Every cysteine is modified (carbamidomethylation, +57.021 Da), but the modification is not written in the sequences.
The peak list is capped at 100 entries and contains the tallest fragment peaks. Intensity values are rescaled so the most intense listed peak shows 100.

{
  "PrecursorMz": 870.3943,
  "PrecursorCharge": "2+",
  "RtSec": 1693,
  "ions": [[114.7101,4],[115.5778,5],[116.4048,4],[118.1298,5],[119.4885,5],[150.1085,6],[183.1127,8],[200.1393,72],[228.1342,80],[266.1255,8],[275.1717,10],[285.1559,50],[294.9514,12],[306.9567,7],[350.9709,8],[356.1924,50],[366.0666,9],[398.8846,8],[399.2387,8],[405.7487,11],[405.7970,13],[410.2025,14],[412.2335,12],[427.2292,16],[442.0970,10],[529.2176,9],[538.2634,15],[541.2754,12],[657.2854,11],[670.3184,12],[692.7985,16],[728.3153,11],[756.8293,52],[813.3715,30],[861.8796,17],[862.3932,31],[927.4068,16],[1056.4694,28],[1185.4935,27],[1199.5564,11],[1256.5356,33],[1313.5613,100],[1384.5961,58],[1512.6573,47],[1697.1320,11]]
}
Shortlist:
1. NLGAAGAEEEQEEHQK, 99%
PTMs: none; Monoisotopic mass: 1738.7758 Da; Matched intensity: 81%
Annotated peaks:
200.1393	a(2)
228.1342	b(2)
266.1255	int. HQ
275.1717	y(2)
285.1559	b(3)
356.1924	b(4)
410.2025	b(5)-17
412.2335	y(3)
427.2292	b(5)
538.2634	b(7)-17
541.2754	y(4)
657.2854	y(11)(2+)
670.3184	y(5)
692.7985	y(12)(2+)
728.3153	y(13)(2+)
756.8293	y(14)(2+)
813.3715	b(9)
861.8796	precursor-17(2+)
927.4068	y(7)
1056.4694	y(8)
1185.4935	y(9)
1256.5356	y(10)
1313.5613	y(11)
1384.5961	y(12)
1512.6573	y(14)

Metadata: The sample was prepared from Homo sapiens. Tandem mass spectra were obtained by HCD.